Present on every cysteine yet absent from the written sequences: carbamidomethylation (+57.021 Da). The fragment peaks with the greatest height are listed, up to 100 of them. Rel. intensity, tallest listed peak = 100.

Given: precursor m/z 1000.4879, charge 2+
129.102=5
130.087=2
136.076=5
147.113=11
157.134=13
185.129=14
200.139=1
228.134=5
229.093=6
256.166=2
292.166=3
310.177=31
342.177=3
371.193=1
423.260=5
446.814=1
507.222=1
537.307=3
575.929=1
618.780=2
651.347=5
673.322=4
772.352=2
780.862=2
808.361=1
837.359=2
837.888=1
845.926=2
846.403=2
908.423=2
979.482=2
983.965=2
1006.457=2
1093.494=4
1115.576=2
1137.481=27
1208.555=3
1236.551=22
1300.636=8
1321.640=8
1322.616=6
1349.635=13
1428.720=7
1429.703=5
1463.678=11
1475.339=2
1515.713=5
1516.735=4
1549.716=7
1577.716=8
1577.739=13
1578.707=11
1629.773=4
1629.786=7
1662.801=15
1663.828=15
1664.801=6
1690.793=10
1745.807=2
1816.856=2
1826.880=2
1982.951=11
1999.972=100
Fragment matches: 147.113 [y1] | 310.177 [y2] | 423.260 [y3] | 537.307 [y4] | 651.347 [y5] | 1115.576 [y9] | 1428.720 [y13] | 1629.786 [y15] | 908.423 [y17^2] | 185.129 [b2] | 256.166 [b3] | 371.193 [b4] | 1137.481 [b12] | 1236.551 [b13] | 1349.635 [b14] | 1463.678 [b15] | 1577.716 [b16] | 1690.793 [b17] | 129.102 [y1-H2O] | 130.087 [y1-NH3] | 292.166 [y2-H2O] | 157.134 [a2] | 1208.555 [a13] | 1321.640 [a14] | 1549.716 [a16] | 1662.801 [a17] | 1999.972 [precursor] | 200.139 [int IN-CO] | 228.134 [int IN] | 229.093 [int NN] | 342.177 [int INN] | 136.076 [Imm-Y] | 1578.707 [b16 13C]
Putative peptide: ALADNSGANATEVINNIYK, carrying a sodium ion in place of a proton (+21.982 Da) at an undetermined site (prob. 0.90)
Protein match: T-complex protein 1 subunit theta (LOC113498305, A0A7E5W0E1); Taxon: Trichoplusia ni; Precursor neutral mass: 1998.961 Da

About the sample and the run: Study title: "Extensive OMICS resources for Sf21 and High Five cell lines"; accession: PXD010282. Species in the dataset: Spodoptera frugiperda and Trichoplusia ni. Conditions of this sample: strain: High Five; material: cells; extract: tryptic peptides, high pH reversed-phase prefractionated; method: MaxQuant Andromeda peak list, HCD FTMS. Digestion enzyme: trypsin. Charge deconvolution was applied to those fragments whose charge was readable.